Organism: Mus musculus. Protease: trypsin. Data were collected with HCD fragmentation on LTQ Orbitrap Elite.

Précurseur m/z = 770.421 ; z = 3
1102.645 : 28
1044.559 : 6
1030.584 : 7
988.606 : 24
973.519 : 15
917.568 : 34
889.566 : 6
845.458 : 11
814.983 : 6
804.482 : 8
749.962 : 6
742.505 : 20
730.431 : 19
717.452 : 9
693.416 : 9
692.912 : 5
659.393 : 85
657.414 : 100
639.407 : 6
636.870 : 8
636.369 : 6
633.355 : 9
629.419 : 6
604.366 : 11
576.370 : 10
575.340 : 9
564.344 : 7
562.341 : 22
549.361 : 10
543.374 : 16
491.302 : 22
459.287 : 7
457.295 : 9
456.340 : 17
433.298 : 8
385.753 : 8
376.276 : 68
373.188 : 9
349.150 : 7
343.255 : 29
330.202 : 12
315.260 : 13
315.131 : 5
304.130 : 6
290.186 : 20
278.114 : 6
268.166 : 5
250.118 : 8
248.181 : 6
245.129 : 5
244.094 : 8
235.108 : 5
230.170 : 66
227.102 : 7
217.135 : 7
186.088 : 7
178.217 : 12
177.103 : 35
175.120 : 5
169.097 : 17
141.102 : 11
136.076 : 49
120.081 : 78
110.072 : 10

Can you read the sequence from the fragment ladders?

The precursor ion at m/z 770.421 carries charge 3+, so its neutral mass is 2308.241 Da.

y series (read from the C-terminus; start 19.018, water plus a proton):
y1 376.276: +357.258 = K(+229.16)
y2 491.302: +115.026 = D
y3 562.341: +71.039 = A
y4 659.393: +97.052 = P
y5 730.431: +71.038 = A
y6 845.458: +115.027 = D
y ion 973.519: +128.061 = tentatively Q, or A + G, order unknown
y ion 1044.559: +71.040 = A
Gap between the last y ion and the whole peptide (MH+): 1264.69 = an open gap

b ions read from the N-terminal end; the starting point is a proton (1.007):
b1 343.255: +342.248 = L/I with the terminal +229.16
b2 456.340: +113.085 = L/I
b3 543.374: +87.034 = S
b4 657.414: +114.040 = N
b6 917.568: +260.154 = tentatively F + L/I, order unknown
b7 988.606: +71.038 = A
b8 1102.645: +114.039 = N

Across the two ladders, b 1102.645 to the complement of y 1044.559: 163.05 = Y

The steps fix [TMT6plex]-LLSN[260.154]ANYA[128.061]DAPADK[TMT6plex], where a mass stands for residues that they leave open. Any L could be I.

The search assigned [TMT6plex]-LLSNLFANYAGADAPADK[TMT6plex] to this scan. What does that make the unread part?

LF accounts for the 260.154 gap (calc. 260.152).
GA accounts for the 128.061 gap (calc. 128.059).
Peptide mass: 2308.247 Da (calculated).

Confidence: 99%
Fragment ions: 120.08 (immonium F); 136.08 (immonium Y); 141.10 (int(AP-CO)); 169.10 (int(AP)); 186.09 (int(AN)); 230.17 (tag ion); 235.11 (int(YA)); 244.09 (int(GAD)); 250.12 (int(NY-CO)); 278.11 (int(NY)); 315.13 (int(AGAD)); 315.26 (a1); 330.20 (y4 2+); 343.26 (b1); 349.15 (int(ANY)); 376.28 (y1); 456.34 (b2); 491.30 (y2); 543.37 (b3); 562.34 (y3); 629.42 (a4); 639.41 (b4-H2O); 657.41 (b4); 659.39 (y4); 730.43 (y5); 845.46 (y6); 917.57 (b6); 973.52 (y8); 988.61 (b7); 1044.56 (y9); 1102.65 (b8)